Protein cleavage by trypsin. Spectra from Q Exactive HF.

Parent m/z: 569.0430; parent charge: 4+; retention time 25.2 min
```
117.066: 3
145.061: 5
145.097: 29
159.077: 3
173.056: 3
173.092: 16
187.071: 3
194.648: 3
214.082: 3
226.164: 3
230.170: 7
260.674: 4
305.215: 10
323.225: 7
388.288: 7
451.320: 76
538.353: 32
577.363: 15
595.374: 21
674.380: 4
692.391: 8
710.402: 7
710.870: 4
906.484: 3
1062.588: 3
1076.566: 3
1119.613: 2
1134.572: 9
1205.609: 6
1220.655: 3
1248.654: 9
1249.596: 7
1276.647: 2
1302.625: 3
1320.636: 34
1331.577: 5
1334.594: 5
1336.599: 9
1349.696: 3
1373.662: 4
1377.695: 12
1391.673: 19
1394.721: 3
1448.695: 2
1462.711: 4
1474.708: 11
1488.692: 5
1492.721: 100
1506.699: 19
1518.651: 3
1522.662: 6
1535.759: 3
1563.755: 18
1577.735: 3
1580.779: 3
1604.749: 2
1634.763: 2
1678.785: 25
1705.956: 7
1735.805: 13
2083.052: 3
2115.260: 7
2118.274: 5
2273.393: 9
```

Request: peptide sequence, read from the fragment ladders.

With a charge of 4+, the precursor at m/z 569.0430 amounts to 2272.143 Da as a neutral molecule.

Start at 19.018 (water plus a proton) and follow the y series from the C-terminus:
y1 451.320: +432.302 = K(+304.21)
y2 538.353: +87.033 = S
y3 595.374: +57.021 = G
y4 710.402: +115.028 = D
From: last y ion; to: whole peptide (MH+); difference: 1562.75 = residues not identified by this step

The b-ion series, read from the N-terminus, with a start of 1.007 (one proton):
b2 173.092: +172.085 = a gap consistent with A + T
b ion 906.484: +733.392 = residues not identified by this step
b ion 1062.588: +156.104 = R
b ion 1119.613: +57.025 = G
b ion 1248.654: +129.041 = E
b ion 1377.695: +129.041 = E
b ion 1492.721: +115.026 = D
b ion 1563.755: +71.034 = A
b ion 1678.785: +115.030 = D
b ion 1735.805: +57.020 = G
From the end of the b ladder to the whole peptide (MH+, less water): 519.33 = a gap consistent with K(+304.21) + S

Putting the steps together: [172.085][733.392]RGEEDADGSK[TMTpro]. This is not a full sequence.

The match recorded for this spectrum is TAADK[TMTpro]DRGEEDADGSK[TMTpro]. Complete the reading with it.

- TA: calculated 172.085, observed 172.085
- ADK[TMTpro]D: calculated 733.393, observed 733.392
Calculated mass 2272.143 Da; observed 2272.143 Da.

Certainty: secure, 99%
What each peak is: 117.066: internal GS-CO; 145.061: internal GS; 145.097: a2; 159.077: internal AD-CO; 173.056: internal DG; 173.092: b2; 187.071: internal AD; 226.164: y1^2+; 260.674: y2-H2O^2+; 305.215: intact tag; 451.320: y1; 538.353: y2; 577.363: y3-H2O; 595.374: y3; 692.391: y4-H2O; 710.402: y4; 906.484: b6; 1062.588: b7; 1119.613: b8; 1220.655: a9; 1248.654: b9; 1349.696: a10; 1377.695: b10; 1474.708: b11-H2O; 1492.721: b11; 1535.759: a12; 1563.755: b12; 1678.785: b13; 1735.805: b14; 2083.052: y14-H2O